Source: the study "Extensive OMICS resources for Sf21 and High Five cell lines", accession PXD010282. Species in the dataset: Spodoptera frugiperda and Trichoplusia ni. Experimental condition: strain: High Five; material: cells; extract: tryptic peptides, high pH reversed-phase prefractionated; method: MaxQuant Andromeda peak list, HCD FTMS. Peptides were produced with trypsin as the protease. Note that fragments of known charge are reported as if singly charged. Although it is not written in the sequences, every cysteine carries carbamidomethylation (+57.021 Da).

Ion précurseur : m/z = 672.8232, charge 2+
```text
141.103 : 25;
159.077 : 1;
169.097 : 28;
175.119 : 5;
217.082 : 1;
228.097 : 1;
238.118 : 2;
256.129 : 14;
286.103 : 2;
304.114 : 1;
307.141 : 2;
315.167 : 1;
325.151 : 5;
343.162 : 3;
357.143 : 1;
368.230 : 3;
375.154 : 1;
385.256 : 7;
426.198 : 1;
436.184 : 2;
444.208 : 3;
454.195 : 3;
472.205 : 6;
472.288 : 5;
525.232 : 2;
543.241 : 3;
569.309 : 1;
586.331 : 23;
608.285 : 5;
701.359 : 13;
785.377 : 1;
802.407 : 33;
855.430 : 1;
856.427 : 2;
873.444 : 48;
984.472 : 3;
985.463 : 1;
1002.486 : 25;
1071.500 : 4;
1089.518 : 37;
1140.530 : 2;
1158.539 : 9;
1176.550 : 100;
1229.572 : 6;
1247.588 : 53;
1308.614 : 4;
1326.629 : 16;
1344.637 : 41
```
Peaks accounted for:
mz,ion
141.10,a2
159.08,internal AS
169.10,b2
175.12,y1
217.08,internal SE
238.12,b3-H2O
256.13,b3
286.10,internal SSE-H2O
304.11,internal SSE
315.17,a4
325.15,b4-H2O
343.16,b4
368.23,y3-NH3
375.15,internal ASSE
385.26,y3
444.21,a5
454.20,b5-H2O
472.21,b5
472.29,y4
525.23,b6-H2O
543.24,b6
569.31,y5-NH3
586.33,y5
701.36,y6
785.38,y7-NH3
802.41,y7
855.43,y8-H2O
873.44,y8
984.47,y9-H2O
985.46,y9-NH3
1002.49,y9
1071.50,y10-H2O
1089.52,y10
1158.54,y11-H2O
1176.55,y11
1229.57,y12-H2O
1247.59,y12
1344.64,precursor
Sequences that fit:
1) PASSEATDNSPIR: 99%
Modified residues: none; Formula: C54H89N17O23; Calculated monoisotopic mass: 1343.6317 Da; Bond coverage: 11 of 12; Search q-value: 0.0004; Observed mass: 1343.632 Da; Residues the ladder does not order: P11-I12